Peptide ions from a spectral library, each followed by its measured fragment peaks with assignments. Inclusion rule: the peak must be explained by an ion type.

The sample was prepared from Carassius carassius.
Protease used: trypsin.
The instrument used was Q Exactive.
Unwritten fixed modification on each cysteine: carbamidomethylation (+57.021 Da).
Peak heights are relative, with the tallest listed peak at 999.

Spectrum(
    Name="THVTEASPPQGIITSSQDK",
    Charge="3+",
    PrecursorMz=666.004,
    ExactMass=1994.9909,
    mass_to_charge=[195.11, 226.12, 239.11, 262.14, 323.17, 338.18, 380.19, 403.19, 439.23, 477.23, 493.28, 550.26, 564.26, 568.27, 639.31, 698.34, 708.33, 726.34, 778.39, 891.47, 948.50, 1048.51, 1059.53, 1076.56, 1087.51, 1105.52, 1173.61, 1218.60, 1270.66],
    rel=[13, 34, 106, 25, 85, 112, 37, 21, 27, 38, 13, 29, 95, 44, 90, 31, 340, 336, 375, 41, 299, 34, 90, 52, 50, 277, 349, 38, 999],
    label=["PP internal", "PQ internal", "b2", "y2", "PPQ internal", "b3", "PPQG internal", "b8-H2O(2+)", "b4", "y4", "PPQGI internal", "b5-H2O", "y5", "b5", "b6", "a7", "b7-H2O", "b7", "y7", "y8", "y9", "b10", "y10-NH3", "y10", "b11-H2O", "b11", "y11", "b12", "y12"]
)
Chance of being right: 99%

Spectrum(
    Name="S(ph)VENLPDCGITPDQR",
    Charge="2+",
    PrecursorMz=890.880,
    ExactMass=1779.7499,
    mass_to_charge=[169.10, 175.12, 244.09, 298.14, 303.18, 357.17, 412.18, 515.26, 525.27, 543.22, 616.30, 623.25, 786.40, 946.44, 1158.52, 1271.62, 1385.64],
    rel=[14, 10, 14, 47, 152, 14, 127, 143, 122, 17, 91, 61, 29, 38, 999, 28, 32],
    label=["b2-H3PO4", "y1", "EN internal", "b3-H3PO4", "y2", "ENL internal", "b4-H3PO4", "y4", "b5-H3PO4", "PDCGI internal", "y5", "b5", "y7", "y8", "y10", "y11", "y12"]
)
Chance of being right: 99%